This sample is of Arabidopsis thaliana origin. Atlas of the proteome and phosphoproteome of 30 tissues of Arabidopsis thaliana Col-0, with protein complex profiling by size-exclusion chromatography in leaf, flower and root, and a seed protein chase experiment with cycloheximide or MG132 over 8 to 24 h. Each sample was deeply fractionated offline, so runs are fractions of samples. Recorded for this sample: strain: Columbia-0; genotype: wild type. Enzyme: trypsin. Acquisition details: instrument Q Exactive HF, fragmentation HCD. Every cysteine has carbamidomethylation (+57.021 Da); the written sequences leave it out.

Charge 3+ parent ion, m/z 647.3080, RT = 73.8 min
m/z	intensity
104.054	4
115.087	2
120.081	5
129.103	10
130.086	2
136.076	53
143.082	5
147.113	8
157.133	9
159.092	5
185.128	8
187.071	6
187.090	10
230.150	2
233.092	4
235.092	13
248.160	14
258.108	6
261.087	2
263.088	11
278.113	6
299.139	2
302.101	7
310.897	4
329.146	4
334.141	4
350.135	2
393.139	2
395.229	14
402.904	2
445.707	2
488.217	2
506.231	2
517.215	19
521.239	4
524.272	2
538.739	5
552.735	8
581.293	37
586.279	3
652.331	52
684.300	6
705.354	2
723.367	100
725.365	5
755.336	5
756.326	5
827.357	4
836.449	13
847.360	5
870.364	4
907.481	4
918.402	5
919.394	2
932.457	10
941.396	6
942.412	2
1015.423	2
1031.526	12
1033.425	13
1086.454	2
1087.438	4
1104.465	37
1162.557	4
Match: YNDKYYADAIAAGEFTK
Certainty: 0.99
Runners-up: -
Modifications: none
Bond coverage: 15 of 16
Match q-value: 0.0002
Peak annotations: 115.087: internal AA-CO, 120.081: immonium F, 129.103: y1-H2O, 130.086: y1-NH3, 136.076: immonium Y, 143.082: internal AA, 147.113: y1, 157.133: internal AI-CO, 185.128: internal AI, 187.071: internal AD, 230.150: y2-H2O, 248.160: y2, 258.108: internal ADA, 261.087: b2-NH3, 278.113: b2, 329.146: internal AAGE, 334.141: b5-NH3++, 350.135: internal YAD, 393.139: b3, 395.229: y3, 517.215: b8++, 521.239: b4, 524.272: y4, 552.735: b9++, 581.293: y5, 652.331: y6, 684.300: b5, 705.354: y7-H2O, 723.367: y7, 836.449: y8, 847.360: b6, 907.481: y9, 918.402: b7, 1015.423: b8-H2O, 1033.425: b8, 1086.454: b9-H2O, 1087.438: b9-NH3, 1104.465: b9